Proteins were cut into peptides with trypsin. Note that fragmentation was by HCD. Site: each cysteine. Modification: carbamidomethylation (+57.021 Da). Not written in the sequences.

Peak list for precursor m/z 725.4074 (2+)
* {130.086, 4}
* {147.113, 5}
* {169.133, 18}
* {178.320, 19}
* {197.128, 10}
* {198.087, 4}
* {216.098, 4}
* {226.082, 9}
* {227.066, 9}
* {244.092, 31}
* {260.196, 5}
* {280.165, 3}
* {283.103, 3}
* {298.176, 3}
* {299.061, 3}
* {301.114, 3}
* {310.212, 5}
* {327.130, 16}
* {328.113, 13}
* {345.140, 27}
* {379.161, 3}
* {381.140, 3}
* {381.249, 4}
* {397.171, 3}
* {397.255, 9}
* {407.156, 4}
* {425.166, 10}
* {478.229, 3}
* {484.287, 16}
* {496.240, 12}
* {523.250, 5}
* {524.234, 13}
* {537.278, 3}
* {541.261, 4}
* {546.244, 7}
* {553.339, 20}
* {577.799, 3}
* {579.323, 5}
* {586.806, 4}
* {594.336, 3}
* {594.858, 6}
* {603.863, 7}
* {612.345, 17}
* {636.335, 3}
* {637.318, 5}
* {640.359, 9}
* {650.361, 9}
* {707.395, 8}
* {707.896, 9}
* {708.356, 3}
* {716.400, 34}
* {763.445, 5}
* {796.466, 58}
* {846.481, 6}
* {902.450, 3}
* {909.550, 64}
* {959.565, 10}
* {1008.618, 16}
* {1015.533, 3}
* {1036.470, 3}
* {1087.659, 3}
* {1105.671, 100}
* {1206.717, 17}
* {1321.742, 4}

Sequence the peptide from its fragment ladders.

Charge 2+ and m/z 725.4074 put the neutral mass of the precursor at 1448.800 Da.

y series, read from the C-terminus, starting from water plus a proton (19.018):
y1 147.113: +128.095 = K
y2 260.196: +113.083 = L/I
y3 397.255: +137.059 = H
y4 484.287: +87.032 = S
y5 612.345: +128.058 = Q
y7 796.466: +184.121 = a gap that may be A + L/I (this step gives no order)
y8 909.550: +113.084 = L/I
y9 1008.618: +99.068 = V
y10 1105.671: +97.053 = P
y11 1206.717: +101.046 = T
y12 1321.742: +115.025 = D
Going from the last y ion to the whole peptide (MH+): 128.07 = Q

b series | from N-terminus | start H+ (1.007):
b2 244.092: +243.085 = a gap that may be D + Q, or E + N, or G + W (this step gives no order)
b3 345.140: +101.048 = T
b5 541.261: +196.121 = a gap that may be P + V (this step gives no order)

Partial sequence: QDTPVL<184.121>QSHLK. Each L may be isoleucine.

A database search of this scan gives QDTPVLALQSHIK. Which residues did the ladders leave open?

184.121 = AL (calculated 184.121)
The peptide's calculated mass is 1448.799 Da.

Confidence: firm, 99%
Assigned peaks:
m/z 1105.671: y10
m/z 909.550: y8
m/z 796.466: y7
m/z 716.400: precursor-H2O++
m/z 244.092: b2
m/z 345.140: b3
m/z 553.339: y10++
m/z 169.133: internal PV-CO
m/z 612.345: y5
m/z 1206.717: y11
m/z 1008.618: y9
m/z 327.130: b3-H2O
m/z 484.287: y4
m/z 524.234: b5-NH3
m/z 328.113: b3-NH3
m/z 197.128: internal PV
m/z 425.166: b4-NH3
m/z 227.066: b2-NH3
m/z 226.082: b2-H2O
m/z 397.255: y3
m/z 603.863: y11++
m/z 594.858: y11-H2O++
m/z 523.250: b5-H2O
m/z 637.318: b6-NH3
m/z 310.212: internal PVL
m/z 260.196: y2
m/z 147.113: y1
m/z 130.086: y1-NH3
m/z 1321.742: y12
m/z 541.261: b5
m/z 586.806: b11-H2O++
m/z 381.249: internal PVLA
m/z 216.098: a2
m/z 636.335: b6-H2O
m/z 594.336: y5-H2O
m/z 708.356: b7-NH3
m/z 298.176: internal TPV
m/z 1087.659: y10-H2O
m/z 280.165: internal TPV-H2O